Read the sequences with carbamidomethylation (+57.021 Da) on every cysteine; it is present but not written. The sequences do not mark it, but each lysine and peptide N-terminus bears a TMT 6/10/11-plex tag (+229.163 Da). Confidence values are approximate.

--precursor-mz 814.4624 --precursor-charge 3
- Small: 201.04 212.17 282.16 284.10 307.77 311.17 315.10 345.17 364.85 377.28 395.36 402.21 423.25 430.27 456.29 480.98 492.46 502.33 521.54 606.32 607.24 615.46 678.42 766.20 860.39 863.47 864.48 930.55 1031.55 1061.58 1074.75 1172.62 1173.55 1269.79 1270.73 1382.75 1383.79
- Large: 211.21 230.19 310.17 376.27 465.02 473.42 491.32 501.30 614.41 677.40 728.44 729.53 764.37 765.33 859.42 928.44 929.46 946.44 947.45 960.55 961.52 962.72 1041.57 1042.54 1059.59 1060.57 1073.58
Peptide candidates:
#1 DGVINMSIPIVLPVSADDK (0.99)
Modifications: only the fixed ones | Chemical formula: C103[13C]8H187N23[15N]2O33S | Precursor error: +0.0 ppm | Intensity explained: 75% | Cleavages seen: 17 of 18 | Precursor neutral mass: 2440.365 Da | Residues the ladder does not order: P9-I10
Peak annotations:
960.55,y7
961.52,y7 iso1
1059.59,b8
946.44,b7
928.44,b7-H2O
764.37,y5
376.27,y1
728.44,b5
501.30,b3
1060.57,b8 iso1
947.45,b7 iso1
614.41,b4
929.46,b7-H2O iso1
491.32,y2
1041.57,b8-H2O
859.42,b6
729.53,b5 iso1
1073.58,y8
765.33,y5 iso1
677.40,y4
606.32,y3
1074.75,y8 iso1
1031.55,a8
1383.79,y11 iso1
1382.75,y11
480.98,y7++
863.47,y6
377.28,y1 iso1
615.46,b4 iso1
502.33,b3 iso1
492.46,y2 iso1
860.39,b6 iso1
364.85,b5++
678.42,y4 iso1
345.17,b1
402.21,b2
430.27,b6++
1269.79,b10
864.48,y6 iso1
607.24,y3 iso1
1172.62,y9
1270.73,b10 iso1
307.77,b4++

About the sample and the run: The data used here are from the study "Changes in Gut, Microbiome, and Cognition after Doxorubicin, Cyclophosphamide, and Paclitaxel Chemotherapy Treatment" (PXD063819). The analysed material came from Mus musculus. Digestion was done with trypsin. Acquisition was done on Orbitrap Eclipse. Expect fragment mass errors of up to 0.5 m/z.